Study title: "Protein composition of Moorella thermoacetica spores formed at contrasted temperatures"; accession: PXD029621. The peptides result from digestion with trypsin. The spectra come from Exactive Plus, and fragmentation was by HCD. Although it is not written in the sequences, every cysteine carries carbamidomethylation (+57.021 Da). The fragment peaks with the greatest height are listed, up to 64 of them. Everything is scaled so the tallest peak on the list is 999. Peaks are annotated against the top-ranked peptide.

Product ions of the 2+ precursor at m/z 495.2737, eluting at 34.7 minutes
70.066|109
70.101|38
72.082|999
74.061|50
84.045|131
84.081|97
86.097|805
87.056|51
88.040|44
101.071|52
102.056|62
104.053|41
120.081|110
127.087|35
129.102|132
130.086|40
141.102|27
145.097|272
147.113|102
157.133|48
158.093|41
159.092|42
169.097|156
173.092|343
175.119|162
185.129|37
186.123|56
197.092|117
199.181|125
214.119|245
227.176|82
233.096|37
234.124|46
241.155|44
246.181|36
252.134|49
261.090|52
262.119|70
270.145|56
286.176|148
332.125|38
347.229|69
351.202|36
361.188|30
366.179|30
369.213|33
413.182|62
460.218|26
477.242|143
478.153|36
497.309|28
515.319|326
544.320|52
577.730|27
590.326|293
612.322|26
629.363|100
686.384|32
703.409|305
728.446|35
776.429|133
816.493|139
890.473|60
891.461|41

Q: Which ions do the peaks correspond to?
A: y1+ +K 147.11 | y2+ +V 246.18 | y3+ +T 347.23 | y5+ +PA 515.32 | y6+ +N 629.36 | y7+ +F 776.43 | y8+ +N 890.47 | b2+ +VN 214.12 | b3+ +F 361.19 | y1-H2O+ 129.10 | y1-NH3+ 130.09 | y5-H2O+ 497.31 | b2-NH3+ 197.09 | a2+ 186.12 | internal-PAT-H2O 252.13 | internal-PAT 270.15 | internal-PATV 369.21 | immonium P 70.07 | immonium V 72.08 | immonium T 74.06 | immonium K-NH3 84.08 | immonium N 87.06 | immonium F 120.08

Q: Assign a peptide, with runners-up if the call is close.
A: VNFNPATVK 99%
Another precursor seems to contribute: TAILINTSR/2 at m/z 494.79, with b2+ 173.09 | y1+ 175.12 | b3+ 286.18 | y4+ 477.24 | y5+ 590.33 | y6+ 703.41 | y7+ 816.49